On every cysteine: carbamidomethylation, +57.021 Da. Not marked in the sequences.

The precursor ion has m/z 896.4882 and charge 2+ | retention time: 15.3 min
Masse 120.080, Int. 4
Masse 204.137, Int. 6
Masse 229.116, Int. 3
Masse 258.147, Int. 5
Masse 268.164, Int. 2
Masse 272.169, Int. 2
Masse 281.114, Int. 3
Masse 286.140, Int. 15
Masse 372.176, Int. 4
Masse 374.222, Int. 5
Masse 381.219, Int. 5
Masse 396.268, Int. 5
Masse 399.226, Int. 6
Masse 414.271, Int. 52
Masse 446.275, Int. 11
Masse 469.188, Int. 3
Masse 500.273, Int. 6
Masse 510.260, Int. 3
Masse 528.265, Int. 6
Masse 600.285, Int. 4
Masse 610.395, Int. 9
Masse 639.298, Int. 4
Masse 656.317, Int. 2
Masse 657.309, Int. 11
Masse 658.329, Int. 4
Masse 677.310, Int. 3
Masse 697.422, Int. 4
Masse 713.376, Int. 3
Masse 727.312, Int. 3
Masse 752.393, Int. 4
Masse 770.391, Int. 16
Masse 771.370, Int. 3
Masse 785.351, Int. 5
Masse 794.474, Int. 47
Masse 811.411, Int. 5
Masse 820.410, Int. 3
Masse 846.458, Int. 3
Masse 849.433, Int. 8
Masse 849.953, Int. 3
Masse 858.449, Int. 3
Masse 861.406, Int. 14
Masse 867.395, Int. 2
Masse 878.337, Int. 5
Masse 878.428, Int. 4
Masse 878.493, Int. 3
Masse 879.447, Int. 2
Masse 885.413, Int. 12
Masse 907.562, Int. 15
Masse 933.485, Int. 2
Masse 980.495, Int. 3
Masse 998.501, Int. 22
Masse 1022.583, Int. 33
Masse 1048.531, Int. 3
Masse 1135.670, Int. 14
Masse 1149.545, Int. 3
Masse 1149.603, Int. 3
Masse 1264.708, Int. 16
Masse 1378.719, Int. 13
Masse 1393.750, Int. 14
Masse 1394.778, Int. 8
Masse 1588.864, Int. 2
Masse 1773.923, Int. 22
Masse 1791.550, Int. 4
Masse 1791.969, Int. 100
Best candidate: DGLLEEIDLPSPVPLGK
Confidence in the match: 0.99
Modifications: none | Precursor error: -2.6 ppm | Explained intensity: 74% | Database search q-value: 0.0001 | Residues whose order the peaks leave open: D1-L3, P12-V13, P14-L15, G16-K17
Annotation:
m/z 204.137: y2
m/z 229.116: int. ID
m/z 258.147: a3
m/z 268.164: int. PLG
m/z 286.140: b3
m/z 372.176: int. LEE
m/z 381.219: b4-H2O
m/z 399.226: b4
m/z 414.271: y4
m/z 500.273: a5
m/z 510.260: b5-H2O
m/z 528.265: b5
m/z 610.395: y6
m/z 639.298: b6-H2O
m/z 657.309: b6
m/z 697.422: y7
m/z 752.393: b7-H2O
m/z 770.391: b7
m/z 794.474: y8
m/z 867.395: b8-H2O
m/z 885.413: b8
m/z 907.562: y9
m/z 980.495: b9-H2O
m/z 998.501: b9
m/z 1022.583: y10
m/z 1135.670: y11
m/z 1264.708: y12
m/z 1378.719: b13
m/z 1393.750: y13
m/z 1588.864: b15
m/z 1791.969: parent

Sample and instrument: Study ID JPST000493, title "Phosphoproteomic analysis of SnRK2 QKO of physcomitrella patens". Recorded for this sample: organism: Physcomitrella patens. The proteins were cleaved with trypsin. Analysis was carried out on TripleTOF 5600.